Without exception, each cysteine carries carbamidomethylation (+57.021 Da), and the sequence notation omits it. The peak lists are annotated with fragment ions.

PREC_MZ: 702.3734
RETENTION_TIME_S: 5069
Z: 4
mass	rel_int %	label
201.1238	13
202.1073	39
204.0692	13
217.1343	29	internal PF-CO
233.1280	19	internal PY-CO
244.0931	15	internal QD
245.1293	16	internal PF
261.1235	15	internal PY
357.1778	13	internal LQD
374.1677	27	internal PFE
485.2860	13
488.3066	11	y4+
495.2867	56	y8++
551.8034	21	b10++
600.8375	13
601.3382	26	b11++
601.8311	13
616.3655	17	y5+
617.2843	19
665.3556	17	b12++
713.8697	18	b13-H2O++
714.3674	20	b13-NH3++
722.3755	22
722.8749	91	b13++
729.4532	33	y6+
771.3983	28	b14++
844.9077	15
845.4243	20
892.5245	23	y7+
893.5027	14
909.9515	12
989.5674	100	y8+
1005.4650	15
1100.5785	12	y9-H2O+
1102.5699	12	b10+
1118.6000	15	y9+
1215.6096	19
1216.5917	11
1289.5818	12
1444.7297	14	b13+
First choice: KTPLPDHIQ(+0.98)AVQDPFEPYLQDIIK
Probability correct: 75%
Alternatives: another sequence or form 25%
Observed mass: 2805.464 Da

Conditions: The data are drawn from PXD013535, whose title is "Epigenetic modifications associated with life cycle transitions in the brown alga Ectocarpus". Source organism: Ectocarpus siliculosus. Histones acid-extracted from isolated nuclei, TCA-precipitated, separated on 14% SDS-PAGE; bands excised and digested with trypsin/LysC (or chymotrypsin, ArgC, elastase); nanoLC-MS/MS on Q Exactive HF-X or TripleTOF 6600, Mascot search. Sample details: strain: Ec32; material: histones from isolated nuclei; extract: acid-extracted histones, SDS-PAGE gel band, protease digest. Proteolysis was carried out with trypsin. Instrument: Q Exactive HF-X, HCD.